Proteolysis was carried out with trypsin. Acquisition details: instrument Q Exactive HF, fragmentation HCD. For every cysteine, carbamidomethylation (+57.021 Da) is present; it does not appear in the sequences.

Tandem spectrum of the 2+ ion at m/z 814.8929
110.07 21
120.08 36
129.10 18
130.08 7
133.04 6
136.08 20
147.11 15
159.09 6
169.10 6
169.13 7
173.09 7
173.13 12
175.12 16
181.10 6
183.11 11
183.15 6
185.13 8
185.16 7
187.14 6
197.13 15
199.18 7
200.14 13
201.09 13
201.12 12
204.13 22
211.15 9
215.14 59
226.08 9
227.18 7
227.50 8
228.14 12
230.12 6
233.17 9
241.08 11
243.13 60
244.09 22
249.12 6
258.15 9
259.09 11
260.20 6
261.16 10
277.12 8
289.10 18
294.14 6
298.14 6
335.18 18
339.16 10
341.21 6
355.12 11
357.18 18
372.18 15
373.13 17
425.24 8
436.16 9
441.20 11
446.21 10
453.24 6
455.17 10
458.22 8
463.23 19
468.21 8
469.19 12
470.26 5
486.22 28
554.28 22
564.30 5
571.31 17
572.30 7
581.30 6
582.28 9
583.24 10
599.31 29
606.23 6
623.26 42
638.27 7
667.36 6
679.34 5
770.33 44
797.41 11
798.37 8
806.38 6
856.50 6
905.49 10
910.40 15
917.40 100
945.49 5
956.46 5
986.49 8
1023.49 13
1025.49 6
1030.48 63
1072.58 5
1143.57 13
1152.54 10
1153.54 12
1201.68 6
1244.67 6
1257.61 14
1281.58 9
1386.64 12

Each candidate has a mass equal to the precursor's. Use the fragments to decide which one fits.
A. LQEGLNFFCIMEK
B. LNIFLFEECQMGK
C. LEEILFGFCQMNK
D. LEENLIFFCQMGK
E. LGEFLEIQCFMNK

The answer is D.

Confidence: very strong, 99%
Interpreted peaks:
120.08 immonium F
129.10 y1-H2O
130.08 y1-NH3
133.04 immonium C(cam)
147.11 y1
199.18 int(LI-CO)
200.14 int(NL-CO)
204.13 y2
215.14 a2
226.08 int(EN-H2O)
227.18 int(LI)
228.14 int(NL)
233.17 int(IF-CO)
241.08 int(EE-H2O)
243.13 b2
244.09 int(EN)
259.09 int(EE)
261.16 int(IF)
289.10 int(CQ)
335.18 y3
339.16 int(ENL-H2O)
341.21 int(NLI)
355.12 int(EEN-H2O)
357.18 int(ENL)
372.18 b3
373.13 int(EEN)
436.16 int(FCQ)
446.21 y4-NH3
455.17 int(FFC)
458.22 a4
463.23 y4
468.21 b4-H2O
469.19 b4-NH3
470.26 int(ENLI)
486.22 b4
571.31 a5
572.30 y9^2
581.30 b5-H2O
582.28 b5-NH3
583.24 int(FFCQ)
599.31 b5
606.23 y5-NH3
623.26 y5
770.33 y6
806.38 precursor-NH3^2
917.40 y7
1030.48 y8
1143.57 y9
1257.61 y10
1386.64 y11